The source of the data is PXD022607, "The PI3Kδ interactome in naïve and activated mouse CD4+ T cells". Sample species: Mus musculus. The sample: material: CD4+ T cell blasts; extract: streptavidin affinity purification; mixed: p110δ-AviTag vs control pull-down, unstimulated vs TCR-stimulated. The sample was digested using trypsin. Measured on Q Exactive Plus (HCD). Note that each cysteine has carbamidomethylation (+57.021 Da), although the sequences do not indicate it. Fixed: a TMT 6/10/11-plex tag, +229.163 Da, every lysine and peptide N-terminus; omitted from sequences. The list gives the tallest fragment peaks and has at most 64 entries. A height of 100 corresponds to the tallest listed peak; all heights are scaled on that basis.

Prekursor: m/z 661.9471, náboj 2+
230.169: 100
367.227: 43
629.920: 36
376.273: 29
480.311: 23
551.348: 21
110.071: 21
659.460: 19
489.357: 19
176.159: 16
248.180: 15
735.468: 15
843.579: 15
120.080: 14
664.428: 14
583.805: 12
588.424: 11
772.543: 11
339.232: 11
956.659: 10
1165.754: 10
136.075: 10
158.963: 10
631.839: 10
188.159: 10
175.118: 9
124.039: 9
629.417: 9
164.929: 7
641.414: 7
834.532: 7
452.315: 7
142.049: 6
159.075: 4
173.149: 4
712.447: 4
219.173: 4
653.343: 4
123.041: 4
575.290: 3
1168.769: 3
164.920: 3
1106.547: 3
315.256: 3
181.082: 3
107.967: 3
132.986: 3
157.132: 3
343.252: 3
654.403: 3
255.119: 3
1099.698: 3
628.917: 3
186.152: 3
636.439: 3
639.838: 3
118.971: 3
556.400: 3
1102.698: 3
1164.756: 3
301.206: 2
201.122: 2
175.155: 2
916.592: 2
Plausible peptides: {"HLALAVLK": "99%"}
Calculated mass: 1321.8851 Da
Source protein: Dedicator of cytokinesis protein 10 (Dock10, Q8BZN6)
Residues: 1173-1180
Species: Mus musculus
Neutral mass: 1321.880 Da
Order not fixed by the main ion series: none
Fragment matches: imm H = 110.071 | whole tag = 230.169 | a1 = 339.232 | b1 = 367.227 | y1 = 376.273 | a2 = 452.315 | b2 = 480.311 | y2 = 489.357 | b3 = 551.348 | y3 = 588.424 | a4 = 636.439 | y4 = 659.460 | b4 = 664.428 | b5 = 735.468 | y5 = 772.543 | b6 = 834.532 | y6 = 843.579 | y7 = 956.659